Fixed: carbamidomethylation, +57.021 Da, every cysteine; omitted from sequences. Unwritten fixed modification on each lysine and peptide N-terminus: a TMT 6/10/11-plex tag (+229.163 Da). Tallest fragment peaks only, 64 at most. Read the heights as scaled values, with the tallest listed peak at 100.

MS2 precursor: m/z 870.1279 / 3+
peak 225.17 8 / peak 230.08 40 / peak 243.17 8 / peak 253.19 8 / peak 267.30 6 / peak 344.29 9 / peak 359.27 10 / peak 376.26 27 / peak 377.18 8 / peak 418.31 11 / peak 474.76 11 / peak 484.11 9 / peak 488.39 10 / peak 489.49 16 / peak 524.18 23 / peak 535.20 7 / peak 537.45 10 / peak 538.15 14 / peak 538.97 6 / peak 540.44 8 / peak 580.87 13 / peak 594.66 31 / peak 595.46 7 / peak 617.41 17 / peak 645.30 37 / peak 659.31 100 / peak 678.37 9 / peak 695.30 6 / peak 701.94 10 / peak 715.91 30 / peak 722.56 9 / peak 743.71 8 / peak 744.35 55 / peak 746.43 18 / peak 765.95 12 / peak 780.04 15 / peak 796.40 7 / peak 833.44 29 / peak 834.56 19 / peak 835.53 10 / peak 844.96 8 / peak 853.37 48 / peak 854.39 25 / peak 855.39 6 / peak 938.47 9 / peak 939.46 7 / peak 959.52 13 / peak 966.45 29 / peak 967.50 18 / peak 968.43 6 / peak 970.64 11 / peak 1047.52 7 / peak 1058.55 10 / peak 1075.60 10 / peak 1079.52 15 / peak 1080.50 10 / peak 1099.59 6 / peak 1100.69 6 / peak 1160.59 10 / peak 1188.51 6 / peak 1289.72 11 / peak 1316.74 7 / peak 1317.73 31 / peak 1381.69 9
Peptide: FGTCTGILTSLEEHSEQLK (confidence 0.99)
Modified residues: only the fixed ones
Calculated monoisotopic mass: 2607.3620 Da
Backbone bonds with an ion: 12 of 18
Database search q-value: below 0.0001
From protein: D-glutamate cyclase, mitochondrial (Dglucy, Q8BH86)
Position in protein: 94-112
Protein's organism: Mus musculus
Precursor neutral mass: 2607.362 Da
Stretches of unproven order: F1-T3, T9-E12, Q17-L18
Assignments:
853.37: b6
966.45: b7
833.44: y5
376.26: y1
854.39: b6 isotope
834.56: y5 isotope
967.50: b7 isotope
746.43: y4
617.41: y3
1079.52: b8
970.64: y6
1080.50: b8 isotope
359.27: y1-NH3
938.47: a7
540.44: b8++
535.20: b3
796.40: b5
1099.59: y7
695.30: b4

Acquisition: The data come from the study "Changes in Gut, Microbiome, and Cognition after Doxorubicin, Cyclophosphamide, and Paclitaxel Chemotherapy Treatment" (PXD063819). The sample was taken from Mus musculus. Digested with trypsin. Which instrument? Orbitrap Eclipse. Fragment tolerance: 0.5 m/z.